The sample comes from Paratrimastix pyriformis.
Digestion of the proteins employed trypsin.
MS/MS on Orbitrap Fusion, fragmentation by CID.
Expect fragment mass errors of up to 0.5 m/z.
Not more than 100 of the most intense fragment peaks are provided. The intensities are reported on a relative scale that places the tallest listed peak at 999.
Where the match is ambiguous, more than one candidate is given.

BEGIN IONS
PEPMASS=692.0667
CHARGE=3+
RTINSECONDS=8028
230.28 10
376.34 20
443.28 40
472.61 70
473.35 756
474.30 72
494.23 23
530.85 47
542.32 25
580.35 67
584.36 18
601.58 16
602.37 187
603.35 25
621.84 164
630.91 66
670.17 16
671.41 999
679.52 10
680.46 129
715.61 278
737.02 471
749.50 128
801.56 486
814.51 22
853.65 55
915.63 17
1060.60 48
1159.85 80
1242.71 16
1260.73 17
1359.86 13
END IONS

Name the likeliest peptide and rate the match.
[TMT6plex]-DYLQPDVVTVLEPK[TMT6plex]
Estimated probability: 99%

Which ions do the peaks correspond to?
b10-H2O++ at 671.41; y2 at 473.35; b12++ at 801.56; b11++ at 737.02; y4 at 715.61; y3 at 602.37; b9-H2O++ at 621.84; b10++ at 680.46; b4 at 749.50; b8 at 1159.85; y2 iso1 at 474.30; b8++ at 580.35; b9++ at 630.91; b7 at 1060.60; b7++ at 530.85; y5 at 814.51; y1 at 376.34; y6 at 915.63; b9 at 1260.73; b10 at 1359.86

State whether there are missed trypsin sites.
The peptide contains none.